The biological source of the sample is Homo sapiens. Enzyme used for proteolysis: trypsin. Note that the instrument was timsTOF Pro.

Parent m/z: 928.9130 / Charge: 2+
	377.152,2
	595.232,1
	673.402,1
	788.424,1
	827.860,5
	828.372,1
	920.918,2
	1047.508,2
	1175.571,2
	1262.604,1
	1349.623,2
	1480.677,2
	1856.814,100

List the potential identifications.
TTC[Propionamide]MSSQGSDDEQIKR
Probability: 0.99

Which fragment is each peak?
673.402 is y5; 788.424 is y6 +D; 1047.508 is y9 +GSD; 1175.571 is y10 +Q; 1262.604 is y11 +S; 1349.623 is y12 +S; 1480.677 is y13 +M; 827.860 is y14²⁺ +C[Propionamide]; 377.152 is b3 +TTC[Propionamide]; 595.232 is b5 +MS; 1856.814 is p

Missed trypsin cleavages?
It contains 1, located after K15.

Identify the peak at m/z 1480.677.
m/z 1480.677 corresponds to y13, i.e. the last 13 residues (MSSQGSDDEQIKR), charge 1+.